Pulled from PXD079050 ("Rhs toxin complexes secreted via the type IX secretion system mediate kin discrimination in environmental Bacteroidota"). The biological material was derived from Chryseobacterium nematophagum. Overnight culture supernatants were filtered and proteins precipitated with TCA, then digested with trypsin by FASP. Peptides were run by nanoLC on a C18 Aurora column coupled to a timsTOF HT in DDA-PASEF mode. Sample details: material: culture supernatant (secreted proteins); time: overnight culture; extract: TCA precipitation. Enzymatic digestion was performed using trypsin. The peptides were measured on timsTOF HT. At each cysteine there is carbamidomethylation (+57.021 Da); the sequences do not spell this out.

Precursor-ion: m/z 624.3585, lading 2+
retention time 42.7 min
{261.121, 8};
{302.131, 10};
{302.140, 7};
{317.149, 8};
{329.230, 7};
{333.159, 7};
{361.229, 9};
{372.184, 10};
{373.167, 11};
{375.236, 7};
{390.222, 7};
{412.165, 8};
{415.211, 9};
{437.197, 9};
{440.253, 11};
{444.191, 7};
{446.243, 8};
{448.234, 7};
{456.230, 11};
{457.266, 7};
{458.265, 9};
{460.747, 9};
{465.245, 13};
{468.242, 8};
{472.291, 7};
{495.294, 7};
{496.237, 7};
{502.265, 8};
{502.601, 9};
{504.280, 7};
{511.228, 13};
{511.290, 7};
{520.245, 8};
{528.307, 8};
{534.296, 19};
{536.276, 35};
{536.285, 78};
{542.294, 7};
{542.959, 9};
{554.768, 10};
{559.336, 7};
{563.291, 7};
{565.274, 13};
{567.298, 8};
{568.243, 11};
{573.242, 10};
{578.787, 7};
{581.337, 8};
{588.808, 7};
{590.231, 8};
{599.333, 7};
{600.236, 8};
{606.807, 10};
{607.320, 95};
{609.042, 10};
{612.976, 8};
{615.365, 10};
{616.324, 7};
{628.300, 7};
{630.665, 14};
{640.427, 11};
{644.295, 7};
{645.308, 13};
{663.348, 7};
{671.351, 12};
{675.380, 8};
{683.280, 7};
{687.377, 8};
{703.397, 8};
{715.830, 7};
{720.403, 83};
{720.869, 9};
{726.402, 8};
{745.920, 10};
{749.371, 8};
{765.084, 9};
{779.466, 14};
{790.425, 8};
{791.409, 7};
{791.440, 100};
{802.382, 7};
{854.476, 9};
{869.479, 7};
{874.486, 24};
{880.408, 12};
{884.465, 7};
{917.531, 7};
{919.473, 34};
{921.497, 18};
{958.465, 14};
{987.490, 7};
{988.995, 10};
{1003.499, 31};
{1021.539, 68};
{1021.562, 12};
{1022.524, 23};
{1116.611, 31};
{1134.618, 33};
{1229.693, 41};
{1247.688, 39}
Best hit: ILTEALAFANGK (99%)
Modifications: none | Chemical formula: C57H94N14O17 | Mass error: +8.3 ppm | Intensity explained: 36% | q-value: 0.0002 | Protein match: Aspartate carbamoyltransferase (pyrB, A0A3M7TGF5) | Residues: 15-26
Fragment ions: int FAN = 333.159; y4-NH3 = 372.184; b4 = 457.266; y9++ = 460.747; y10-H2O++ = 502.265; b5 = 528.307; y5 = 536.285; y6 = 607.320; y7 = 720.403; y8 = 791.440; y10 = 1021.539; y11-H2O = 1116.611; y11 = 1134.618